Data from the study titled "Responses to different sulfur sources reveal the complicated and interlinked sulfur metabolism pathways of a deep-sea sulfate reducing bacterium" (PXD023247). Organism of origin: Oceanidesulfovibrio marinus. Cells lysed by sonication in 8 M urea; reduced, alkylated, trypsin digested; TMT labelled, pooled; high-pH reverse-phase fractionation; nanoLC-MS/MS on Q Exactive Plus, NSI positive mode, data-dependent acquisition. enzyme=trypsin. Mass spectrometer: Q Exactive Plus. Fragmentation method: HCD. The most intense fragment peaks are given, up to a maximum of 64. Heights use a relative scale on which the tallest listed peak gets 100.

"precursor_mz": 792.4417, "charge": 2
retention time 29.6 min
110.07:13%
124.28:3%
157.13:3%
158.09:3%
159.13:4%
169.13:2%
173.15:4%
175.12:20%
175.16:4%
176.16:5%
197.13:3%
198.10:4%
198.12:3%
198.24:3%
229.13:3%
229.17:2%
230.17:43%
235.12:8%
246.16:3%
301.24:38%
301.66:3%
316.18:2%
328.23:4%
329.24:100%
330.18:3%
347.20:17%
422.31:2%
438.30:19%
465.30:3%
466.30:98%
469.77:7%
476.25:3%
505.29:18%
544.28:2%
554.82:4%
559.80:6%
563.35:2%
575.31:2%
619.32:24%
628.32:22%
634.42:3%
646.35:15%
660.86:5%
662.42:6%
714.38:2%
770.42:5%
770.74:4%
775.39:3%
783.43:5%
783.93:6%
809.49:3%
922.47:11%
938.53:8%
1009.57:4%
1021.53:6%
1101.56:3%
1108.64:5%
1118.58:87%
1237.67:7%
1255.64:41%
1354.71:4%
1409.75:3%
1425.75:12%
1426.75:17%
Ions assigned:
ion	m/z
y_1	175.12
y_2	246.16
y_3	347.20
y_4	476.25
y_5	575.31
y_6	646.35
y_7	775.39
y_8	922.47
y_9	1021.53
y_10	1118.58
y_10(2+)	559.80
y_11	1255.64
y_11(2+)	628.32
b_1	329.24
b_2	466.30
b_3	563.35
b_4	662.42
b_5	809.49
b_6	938.53
b_6(2+)	469.77
b_7	1009.57
b_7(2+)	505.29
b_8	1108.64
b_8(2+)	554.82
b_9	1237.67
b_11	1409.75
y_1-17	158.09
y_2-17	229.13
y_3-17	330.18
y_10-17	1101.56
y_11-18(2+)	619.32
b_10-18(2+)	660.86
a_1	301.24
a_2	438.30
a_4	634.42
parent-18(2+)	783.43
parent-17(2+)	783.93
int. PV-28	169.13
int. PV	197.13
int. HP	235.12
imm. H	110.07
whole tag	230.17
Plausible peptides:
1. [TMT6plex]-VHPVFEAVETAR, 0.99
PTMs: a TMT 6/10/11-plex tag on the N-terminus
Share of listed intensity explained: 88%
Cleavages seen: 11 of 11